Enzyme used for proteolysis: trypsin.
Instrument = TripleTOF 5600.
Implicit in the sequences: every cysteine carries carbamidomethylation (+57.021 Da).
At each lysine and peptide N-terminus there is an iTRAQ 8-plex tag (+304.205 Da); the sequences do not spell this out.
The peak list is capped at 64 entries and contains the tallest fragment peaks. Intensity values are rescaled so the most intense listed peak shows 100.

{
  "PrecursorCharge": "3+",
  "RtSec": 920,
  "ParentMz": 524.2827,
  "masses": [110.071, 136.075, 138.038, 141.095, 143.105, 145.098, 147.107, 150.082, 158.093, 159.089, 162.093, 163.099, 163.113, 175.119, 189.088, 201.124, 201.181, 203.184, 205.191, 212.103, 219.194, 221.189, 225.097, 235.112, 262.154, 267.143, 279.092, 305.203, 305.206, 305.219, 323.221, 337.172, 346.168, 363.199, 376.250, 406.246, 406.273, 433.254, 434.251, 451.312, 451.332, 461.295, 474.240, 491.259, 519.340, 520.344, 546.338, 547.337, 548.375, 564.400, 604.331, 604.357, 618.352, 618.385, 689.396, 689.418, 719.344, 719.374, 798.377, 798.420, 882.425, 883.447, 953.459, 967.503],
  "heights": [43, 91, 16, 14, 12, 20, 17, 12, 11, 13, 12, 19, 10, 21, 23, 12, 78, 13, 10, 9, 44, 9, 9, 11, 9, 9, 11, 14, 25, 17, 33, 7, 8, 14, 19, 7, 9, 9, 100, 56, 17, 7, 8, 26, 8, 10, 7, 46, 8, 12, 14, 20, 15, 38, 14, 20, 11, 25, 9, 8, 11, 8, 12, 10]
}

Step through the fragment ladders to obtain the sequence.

The precursor ion (m/z 524.2827, charge 3+) has a neutral mass of 1569.826 Da.

y series, C-terminal residue first, counted from water plus a proton (19.018):
y1 175.119: +156.101 = R
y2 262.154: +87.035 = S
y3 363.199: +101.045 = T
y4 491.259: +128.060 = Q
y5 604.331: +113.072 = L/I
y6 719.374: +115.043 = D
y7 882.425: +163.051 = Y
y8 953.459: +71.034 = A
Gap between the last y ion and the whole peptide (MH+): 617.37 = a gap, not read here

From a start of one proton (1.007), the b ions read from the N-terminal end:
b1 434.251: +433.244 = E with the terminal +304.21
b2 547.337: +113.086 = L/I
b3 618.385: +71.048 = A
b4 689.418: +71.033 = A
b6 967.503: +278.085 = a gap that may be D + Y, or M + M(+15.99) (this step gives no order)

Result: EIAAYDIQTSR, 1569.831 Da (calculated). Caveat: nothing in these steps tells L from I.

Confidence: near certain, 99%
Identified fragments:
* 136.075 = imm. Y
* 158.093 = y(1)-NH3
* 175.119 = y(1)
* 262.154 = y(2)
* 346.168 = y(3)-NH3
* 363.199 = y(3)
* 434.251 = b(1)
* 491.259 = y(4)
* 519.340 = a(2)
* 547.337 = b(2)
* 604.331 = y(5)
* 618.385 = b(3)
* 689.418 = b(4)
* 719.374 = y(6)
* 882.425 = y(7)
* 953.459 = y(8)
* 967.503 = b(6)